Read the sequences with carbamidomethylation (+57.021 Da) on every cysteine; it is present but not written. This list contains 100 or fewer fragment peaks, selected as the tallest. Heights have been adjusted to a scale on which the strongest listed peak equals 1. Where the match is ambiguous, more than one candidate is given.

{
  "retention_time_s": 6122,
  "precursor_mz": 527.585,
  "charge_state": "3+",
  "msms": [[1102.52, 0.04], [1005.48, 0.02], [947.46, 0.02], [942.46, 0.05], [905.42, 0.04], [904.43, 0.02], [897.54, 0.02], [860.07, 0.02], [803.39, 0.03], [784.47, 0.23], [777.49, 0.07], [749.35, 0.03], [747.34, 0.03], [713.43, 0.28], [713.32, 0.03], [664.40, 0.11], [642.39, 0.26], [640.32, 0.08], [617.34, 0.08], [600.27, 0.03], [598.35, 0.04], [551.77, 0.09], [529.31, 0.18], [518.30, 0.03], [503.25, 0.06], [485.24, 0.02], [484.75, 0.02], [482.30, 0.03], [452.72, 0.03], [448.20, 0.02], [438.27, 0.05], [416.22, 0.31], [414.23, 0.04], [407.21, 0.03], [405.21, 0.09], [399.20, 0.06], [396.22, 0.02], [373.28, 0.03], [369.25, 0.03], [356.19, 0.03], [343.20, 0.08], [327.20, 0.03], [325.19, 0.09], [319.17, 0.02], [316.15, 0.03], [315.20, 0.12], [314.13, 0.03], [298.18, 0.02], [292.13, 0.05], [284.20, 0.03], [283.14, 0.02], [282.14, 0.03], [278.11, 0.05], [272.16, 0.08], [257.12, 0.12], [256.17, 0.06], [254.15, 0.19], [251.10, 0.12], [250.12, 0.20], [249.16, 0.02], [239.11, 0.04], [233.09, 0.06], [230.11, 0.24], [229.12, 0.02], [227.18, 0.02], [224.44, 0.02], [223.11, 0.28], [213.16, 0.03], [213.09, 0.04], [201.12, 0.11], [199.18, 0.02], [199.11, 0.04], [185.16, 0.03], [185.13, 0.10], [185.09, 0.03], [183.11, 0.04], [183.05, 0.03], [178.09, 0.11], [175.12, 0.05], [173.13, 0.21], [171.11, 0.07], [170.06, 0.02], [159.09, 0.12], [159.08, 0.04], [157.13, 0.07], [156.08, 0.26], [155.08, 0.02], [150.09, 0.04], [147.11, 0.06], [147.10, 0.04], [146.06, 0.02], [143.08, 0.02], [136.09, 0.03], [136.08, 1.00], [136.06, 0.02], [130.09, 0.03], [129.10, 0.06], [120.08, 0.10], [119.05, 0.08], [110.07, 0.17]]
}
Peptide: YSIDPTTYHFVTH 99%
PTMs: none
Formula: C74H101N17O22
Calculated mass: 1579.7307 Da
Matched intensity: 34%
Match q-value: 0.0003
Observed mass: 1579.733 Da
Specificity: one end was not made by the enzyme
Stretches of unproven order: Y1-S2, I3-D4
Fragment assignments:
136.08 Y immonium
223.11 a2
156.08 y1
110.07 H immonium
251.10 b2
257.12 y2
120.08 F immonium
551.77 y9++
640.32 y5
503.25 y4
233.09 b2-H2O
1102.52 y9
239.11 y2-H2O
803.39 y6
356.19 y3
600.27 y10-H2O++
747.34 internal PTTYHF
314.13 internal DPT
452.72 y7++
316.15 internal SID
904.43 y7
1005.48 y8
485.24 y4-H2O
448.20 internal YHF

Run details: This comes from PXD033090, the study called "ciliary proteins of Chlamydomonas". The sample was taken from Chlamydomonas reinhardtii. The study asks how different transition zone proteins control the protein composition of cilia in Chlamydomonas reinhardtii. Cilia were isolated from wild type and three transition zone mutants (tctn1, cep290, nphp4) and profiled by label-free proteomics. The sample: strain: 21gr (CC-1690, mt+); genotype: wild type; material: cilia. Protein cleavage by trypsin. Measured on Q Exactive HF (HCD).